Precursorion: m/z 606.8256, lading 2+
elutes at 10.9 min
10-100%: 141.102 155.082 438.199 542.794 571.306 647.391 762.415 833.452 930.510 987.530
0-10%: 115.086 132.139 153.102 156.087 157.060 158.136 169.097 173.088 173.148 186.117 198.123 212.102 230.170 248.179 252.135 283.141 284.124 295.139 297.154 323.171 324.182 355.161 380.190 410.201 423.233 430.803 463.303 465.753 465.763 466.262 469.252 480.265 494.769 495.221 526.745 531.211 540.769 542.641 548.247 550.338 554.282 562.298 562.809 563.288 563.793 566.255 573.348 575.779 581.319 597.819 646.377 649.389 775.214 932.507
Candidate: AGPGPADPSSK(tmt)
Confidence: 99%
Modified residues: a TMT 6/10/11-plex tag on K11
Chemical formula: C49[13C]4H86N13[15N]O18
Monoisotopic mass: 1211.6349 Da
Error: +1.4 ppm
Bonds covered: 9 of 10
Observed mass: 1211.637 Da
Marked peaks: 141.102 (internal-PA-CO), 155.082 (internal-GP), 169.097 (internal-PA), 198.123 (a3), 212.102 (internal-GPG), 230.170 (cleaved tag), 252.135 (internal-PGP), 283.141 (b4), 284.124 (internal-PAD), 323.171 (internal-PGPA), 380.190 (b5), 438.199 (internal-PGPAD), 463.303 (y2), 465.763 (y7++), 542.794 (y9++), 548.247 (b7-H2O), 550.338 (y3), 562.298 (y10-H2O++), 566.255 (b7), 571.306 (y10++), 597.819 (p-H2O++), 647.391 (y4), 762.415 (y5), 833.452 (y6), 930.510 (y7), 987.530 (y8)

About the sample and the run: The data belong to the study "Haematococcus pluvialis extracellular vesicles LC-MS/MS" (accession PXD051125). The study profiles the proteins of extracellular vesicles isolated from the culture medium of the microalga Haematococcus pluvialis at three growth stages (green vegetative motile, green nonmotile, red nonmotile cyst), grown under high light and sodium acetate stress. Two biological replicates per stage were TMT-labelled, pooled, and fractionated by HPLC before LC-MS/MS. Recorded for this sample: organism: Haematococcus pluvialis; material: extracellular vesicles from culture medium; treatment: high light (350 µmol/m2/s) and sodium acetate (45 mM) stress; extract: exosome protein extraction kit, tryptic peptides; method: TMT labelling, HPLC fractionation, LC-MS/MS. Peptides were generated by digestion with trypsin.